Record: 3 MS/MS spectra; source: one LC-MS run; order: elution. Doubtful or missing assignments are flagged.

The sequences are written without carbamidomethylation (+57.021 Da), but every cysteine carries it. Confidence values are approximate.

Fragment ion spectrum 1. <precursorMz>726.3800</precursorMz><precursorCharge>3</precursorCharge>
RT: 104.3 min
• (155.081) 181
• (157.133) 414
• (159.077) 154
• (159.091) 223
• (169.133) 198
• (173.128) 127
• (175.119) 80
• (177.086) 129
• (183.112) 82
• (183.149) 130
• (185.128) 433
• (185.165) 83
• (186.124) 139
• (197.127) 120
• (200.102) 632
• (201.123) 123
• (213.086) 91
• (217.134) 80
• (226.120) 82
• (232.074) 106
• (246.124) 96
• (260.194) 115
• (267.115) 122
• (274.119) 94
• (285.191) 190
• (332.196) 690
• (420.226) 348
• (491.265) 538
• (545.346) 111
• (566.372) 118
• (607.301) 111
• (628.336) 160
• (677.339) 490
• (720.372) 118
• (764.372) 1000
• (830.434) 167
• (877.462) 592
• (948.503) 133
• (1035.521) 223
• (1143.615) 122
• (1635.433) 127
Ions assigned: 260.194 (y2 +LK) | 420.226 (y3 +C) | 491.265 (y4 +A) | 677.339 (y5 +W) | 764.372 (y6 +S) | 877.462 (y7 +L) | 948.503 (y8 +A) | 1035.521 (y9 +S) | 200.102 (b3 +GAA) | 720.372 (precursor-H2O³⁺) | 157.133 (int(AL-CO)) | 159.077 (int(SA)) | 173.128 (int(LS-CO)) | 183.112 (int(LS-H2O)) | 185.128 (int(AL)) | 201.123 (int(LS)) | 232.074 (int(AC)) | 246.124 (int(SW-CO)) | 274.119 (int(SW)) | 159.091 (immonium W)
Likeliest peptide: GAALSSLDKEGLSALSWACLK [probable]
PTMs: only the fixed ones | Elemental formula: C95H157N25O31S | Share of listed intensity explained: 65% | Residues whose order the peaks leave open: G1-A3, L4-L12, L20-K21

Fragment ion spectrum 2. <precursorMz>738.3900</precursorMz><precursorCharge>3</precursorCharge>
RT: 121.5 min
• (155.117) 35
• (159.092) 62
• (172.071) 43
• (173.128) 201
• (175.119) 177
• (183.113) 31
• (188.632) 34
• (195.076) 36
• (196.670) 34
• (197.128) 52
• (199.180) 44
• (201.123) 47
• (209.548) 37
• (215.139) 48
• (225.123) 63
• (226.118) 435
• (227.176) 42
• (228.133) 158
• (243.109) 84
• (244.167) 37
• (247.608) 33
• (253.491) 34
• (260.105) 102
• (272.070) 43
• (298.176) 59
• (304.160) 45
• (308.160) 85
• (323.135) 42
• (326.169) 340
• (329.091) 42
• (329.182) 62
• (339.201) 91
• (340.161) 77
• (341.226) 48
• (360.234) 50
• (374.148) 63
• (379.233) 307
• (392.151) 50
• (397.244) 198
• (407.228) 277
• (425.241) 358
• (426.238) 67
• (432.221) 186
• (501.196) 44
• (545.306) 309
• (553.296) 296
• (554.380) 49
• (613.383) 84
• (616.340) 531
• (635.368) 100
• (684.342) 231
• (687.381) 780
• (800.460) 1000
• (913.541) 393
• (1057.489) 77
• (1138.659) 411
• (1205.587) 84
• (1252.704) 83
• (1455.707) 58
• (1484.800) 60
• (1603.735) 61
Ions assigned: 175.119 (y1 +R) | 304.160 (y2 +E) | 432.221 (y3 +Q) | 545.306 (y4 +L) | 616.340 (y5 +A) | 687.381 (y6 +A) | 800.460 (y7 +L) | 913.541 (y8 +I) | 1138.659 (y10 +PQ) | 1252.704 (y11 +N) | 225.123 (b2-NH3) | 326.169 (b3-NH3) | 425.241 (b4-NH3) | 553.296 (b5-NH3) | 684.342 (b6-NH3) | 1057.489 (b9-NH3) | 173.128 (int(TV-CO)) | 183.113 (int(TV-H2O)) | 197.128 (int(LT-H2O)) | 199.180 (int(IL-CO)) | 201.123 (int(TV)) | 215.139 (int(LT)) | 226.118 (int(PQ)) | 227.176 (int(IL)) | 228.133 (int(VQ)) | 243.109 (int(QN)) | 260.105 (int(QM)) | 329.182 (int(TVQ)) | 339.201 (int(PQI)) | 340.161 (int(QNP)) | 374.148 (int(MQN))
Likeliest peptide: QLTVQMMQNPQILAALQER isolated at M+1 [uncertain] / Q[Deamidated]LTVQMMQNPQILAALQER [outside chance]
Deamidation and a 13C precursor both add about 1 Da.

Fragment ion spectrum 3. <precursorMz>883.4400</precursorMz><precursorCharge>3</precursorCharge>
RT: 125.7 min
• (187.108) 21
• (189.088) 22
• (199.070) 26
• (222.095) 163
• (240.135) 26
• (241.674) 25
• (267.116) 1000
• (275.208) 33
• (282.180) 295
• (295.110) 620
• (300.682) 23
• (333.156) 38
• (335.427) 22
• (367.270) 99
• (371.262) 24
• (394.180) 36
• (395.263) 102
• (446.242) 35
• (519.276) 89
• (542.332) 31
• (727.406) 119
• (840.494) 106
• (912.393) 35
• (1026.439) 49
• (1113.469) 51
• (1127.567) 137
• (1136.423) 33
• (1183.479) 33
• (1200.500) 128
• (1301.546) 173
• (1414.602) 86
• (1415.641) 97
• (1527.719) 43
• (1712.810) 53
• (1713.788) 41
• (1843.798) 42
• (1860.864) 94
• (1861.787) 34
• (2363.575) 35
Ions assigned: 275.208 (y2 +KK) | 519.276 (y4 +DE) | 912.393 (y7 +YDD) | 1026.439 (y8 +N) | 1113.469 (y9 +S) | 1200.500 (y10 +S) | 1301.546 (y11 +T) | 1527.719 (y13 +LL) | 1712.810 (y15 +GQ) | 1127.567 (y20²⁺) | 295.110 (b2 +MY) | 394.180 (b3 +V) | 1183.479 (y10-NH3) | 267.116 (a2) | 189.088 (int(TS)) | 282.180 (int(PAL)) | 333.156 (int(FGQ)) | 395.263 (int(PALI)) | 446.242 (int(IFGQ)) | 542.332 (int(PALIF))
Likeliest peptide: MYVPALIFGQLLTSSNYDDDEKK isolated at M+1 [probable]
PTMs: none | Elemental formula: C119H183N27O39S | Share of listed intensity explained: 73% | Residues whose order the peaks leave open: M1-Y2, P4-F8, G9-Q10, Y17-D19, D20-E21

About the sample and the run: organism=Homo sapiens. Sample details: material: cultured cells; fraction: HILIC fraction 10. Enzymatic digestion was performed using trypsin. Fragmentation was done with HCD.